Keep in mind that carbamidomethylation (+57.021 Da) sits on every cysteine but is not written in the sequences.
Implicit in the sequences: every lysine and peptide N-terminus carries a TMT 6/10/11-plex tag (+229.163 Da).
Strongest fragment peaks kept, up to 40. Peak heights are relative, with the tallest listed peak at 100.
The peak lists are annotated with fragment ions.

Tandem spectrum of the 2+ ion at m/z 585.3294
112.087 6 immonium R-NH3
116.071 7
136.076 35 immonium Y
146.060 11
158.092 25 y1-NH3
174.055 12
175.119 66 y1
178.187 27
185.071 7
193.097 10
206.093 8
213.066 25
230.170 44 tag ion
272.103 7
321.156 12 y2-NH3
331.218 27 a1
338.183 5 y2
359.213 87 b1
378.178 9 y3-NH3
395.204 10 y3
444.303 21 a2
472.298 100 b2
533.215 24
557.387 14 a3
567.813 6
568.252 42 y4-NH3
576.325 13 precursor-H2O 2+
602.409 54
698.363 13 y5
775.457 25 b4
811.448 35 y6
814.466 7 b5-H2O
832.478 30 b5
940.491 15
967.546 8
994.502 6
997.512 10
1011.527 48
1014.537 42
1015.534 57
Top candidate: ELLW[Trp->Kynurenin]GYR
How sure: 0.90
Formula: C52[13C]4H85N12[15N]O14 | Calculated mass: 1168.6443 Da | Matched intensity: 62% | Bond coverage: 5 of 6 | Residues the ladder does not order: L3-W4

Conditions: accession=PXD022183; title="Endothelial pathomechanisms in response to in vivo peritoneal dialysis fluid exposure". The sample analysed here came from Homo sapiens. The digestion used trypsin. Measured on Q Exactive (HCD).